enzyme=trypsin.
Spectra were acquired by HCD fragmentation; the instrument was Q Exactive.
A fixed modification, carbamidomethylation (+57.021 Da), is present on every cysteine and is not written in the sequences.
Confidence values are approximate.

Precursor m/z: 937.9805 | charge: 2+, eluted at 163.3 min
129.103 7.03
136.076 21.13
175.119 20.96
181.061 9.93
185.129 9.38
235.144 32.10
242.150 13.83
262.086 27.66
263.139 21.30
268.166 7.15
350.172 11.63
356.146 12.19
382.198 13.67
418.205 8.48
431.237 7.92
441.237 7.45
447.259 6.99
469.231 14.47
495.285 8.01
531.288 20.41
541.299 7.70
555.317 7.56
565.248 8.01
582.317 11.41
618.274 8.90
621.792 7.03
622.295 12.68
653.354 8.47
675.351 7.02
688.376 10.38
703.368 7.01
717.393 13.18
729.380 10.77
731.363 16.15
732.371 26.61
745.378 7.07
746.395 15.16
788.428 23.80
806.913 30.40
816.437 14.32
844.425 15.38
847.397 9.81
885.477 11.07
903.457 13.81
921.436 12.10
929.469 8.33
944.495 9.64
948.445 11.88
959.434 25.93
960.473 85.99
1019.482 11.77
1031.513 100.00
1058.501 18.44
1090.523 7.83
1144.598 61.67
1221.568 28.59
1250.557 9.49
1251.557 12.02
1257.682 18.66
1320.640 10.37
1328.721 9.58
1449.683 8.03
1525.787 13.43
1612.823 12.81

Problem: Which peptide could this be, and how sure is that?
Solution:
  LAGLAEVYVN(+0.98)DAFGAAHR	95%

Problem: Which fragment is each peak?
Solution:
  1221.568 y11
  959.434 y9
  136.076 Imm-Y
  175.119 y1
  1058.501 y10
  242.150 b3
  729.380 y7
  1320.640 y12
  185.129 b2
  929.469 parent-NH3++
  1449.683 y13
  555.317 b6

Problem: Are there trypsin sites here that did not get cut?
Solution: It has none.

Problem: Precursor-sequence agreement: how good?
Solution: The m/z calculates to 937.9734, so the error is +7.6 ppm.

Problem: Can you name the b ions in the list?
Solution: b2, b3 and b6.